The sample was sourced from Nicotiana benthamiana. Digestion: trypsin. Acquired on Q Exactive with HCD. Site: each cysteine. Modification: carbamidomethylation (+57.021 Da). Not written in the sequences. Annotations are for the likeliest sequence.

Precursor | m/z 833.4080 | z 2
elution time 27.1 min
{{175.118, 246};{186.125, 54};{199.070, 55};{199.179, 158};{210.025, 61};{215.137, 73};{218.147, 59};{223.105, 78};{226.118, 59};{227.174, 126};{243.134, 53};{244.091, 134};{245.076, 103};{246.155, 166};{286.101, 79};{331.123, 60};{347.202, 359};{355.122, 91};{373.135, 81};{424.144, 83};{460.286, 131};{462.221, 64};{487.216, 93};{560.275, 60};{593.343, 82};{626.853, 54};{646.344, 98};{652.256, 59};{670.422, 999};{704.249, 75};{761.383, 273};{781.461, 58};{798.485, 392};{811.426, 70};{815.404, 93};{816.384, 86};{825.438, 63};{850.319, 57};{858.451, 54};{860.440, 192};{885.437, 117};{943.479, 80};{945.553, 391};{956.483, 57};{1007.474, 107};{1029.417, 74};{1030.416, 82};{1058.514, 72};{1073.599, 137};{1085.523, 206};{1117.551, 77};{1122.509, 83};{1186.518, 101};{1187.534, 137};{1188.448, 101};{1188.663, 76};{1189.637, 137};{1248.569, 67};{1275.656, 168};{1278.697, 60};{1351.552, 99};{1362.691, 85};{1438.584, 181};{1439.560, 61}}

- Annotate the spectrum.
  y6: 670.42
y7: 798.49
y8: 945.55
y3: 347.20
y1: 175.12
y11: 1275.66
y2: 246.16
int(LI-CO): 199.18
y9: 1073.60
int(DQ): 244.09
y4: 460.29
int(LI): 227.17
y12: 1362.69
b4-H2O: 373.14
b3-H2O: 286.10
int(IT): 215.14
int(SDQ): 331.12
int(QP): 226.12
y7-NH3: 781.46
b8-H2O: 850.32
b2-H2O: 199.07

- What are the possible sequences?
  1. ESSSSDQFQPLITAR 99%

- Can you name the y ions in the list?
  y1, y2, y3, y4, y6, y7, y8, y9, y11 and y12.